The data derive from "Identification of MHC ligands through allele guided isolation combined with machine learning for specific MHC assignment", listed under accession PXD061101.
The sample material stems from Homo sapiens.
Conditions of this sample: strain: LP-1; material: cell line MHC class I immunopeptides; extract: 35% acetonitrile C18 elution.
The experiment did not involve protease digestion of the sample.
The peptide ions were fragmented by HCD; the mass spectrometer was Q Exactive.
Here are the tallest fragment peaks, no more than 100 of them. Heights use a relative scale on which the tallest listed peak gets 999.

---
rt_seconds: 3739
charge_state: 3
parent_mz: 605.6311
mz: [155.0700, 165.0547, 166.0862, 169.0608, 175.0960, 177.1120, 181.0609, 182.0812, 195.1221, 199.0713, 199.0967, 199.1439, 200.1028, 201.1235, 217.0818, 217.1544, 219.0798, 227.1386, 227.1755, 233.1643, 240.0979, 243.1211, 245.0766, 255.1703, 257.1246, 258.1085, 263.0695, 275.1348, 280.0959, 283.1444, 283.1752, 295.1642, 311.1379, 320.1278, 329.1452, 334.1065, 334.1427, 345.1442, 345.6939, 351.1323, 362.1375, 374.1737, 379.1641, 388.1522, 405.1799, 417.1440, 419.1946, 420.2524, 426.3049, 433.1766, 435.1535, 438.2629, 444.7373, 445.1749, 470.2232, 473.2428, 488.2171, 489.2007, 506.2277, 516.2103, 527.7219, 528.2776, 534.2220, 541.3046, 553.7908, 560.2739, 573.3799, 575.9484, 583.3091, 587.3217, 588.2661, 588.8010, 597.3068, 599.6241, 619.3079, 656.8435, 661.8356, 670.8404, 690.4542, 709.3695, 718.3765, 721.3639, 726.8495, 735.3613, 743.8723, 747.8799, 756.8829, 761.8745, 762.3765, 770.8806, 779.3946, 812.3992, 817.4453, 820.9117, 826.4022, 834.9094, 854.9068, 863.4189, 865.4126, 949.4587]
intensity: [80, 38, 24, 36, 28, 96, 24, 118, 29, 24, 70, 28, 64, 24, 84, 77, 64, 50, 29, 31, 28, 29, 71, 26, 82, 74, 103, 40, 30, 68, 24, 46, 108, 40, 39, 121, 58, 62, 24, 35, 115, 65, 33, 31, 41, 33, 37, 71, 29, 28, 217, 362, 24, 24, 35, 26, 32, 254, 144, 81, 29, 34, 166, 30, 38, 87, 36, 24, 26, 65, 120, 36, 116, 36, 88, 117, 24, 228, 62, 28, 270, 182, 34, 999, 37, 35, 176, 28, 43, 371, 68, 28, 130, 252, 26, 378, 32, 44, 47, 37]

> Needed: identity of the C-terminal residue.
A = alanine.

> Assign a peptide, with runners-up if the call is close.
RLEEFGRFASFEAQGA
Certainty: high

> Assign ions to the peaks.
275.1348  y3
528.2776  b4
444.7373  b7^2
553.7908  b9^2
597.3068  b10^2
670.8404  b11^2
735.3613  b12^2
770.8806  b13^2
834.9094  b14^2
863.4189  b15^2
257.1246  y3-H2O
258.1085  y3-NH3
329.1452  y4-NH3
661.8356  b11-H2O^2
726.8495  b12-NH3^2
761.8745  b13-H2O^2
826.4022  b14-NH3^2
854.9068  b15-NH3^2
599.6241  precursor-H2O^3
762.3765  b13-H2O^2 13C

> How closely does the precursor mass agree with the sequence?
Calculation gives m/z 605.6322, hence an error of -1.8 ppm.

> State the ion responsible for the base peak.
Peak at m/z 735.3613, assigned b12^2: the first 12 residues (RLEEFGRFASFE), charge 2+.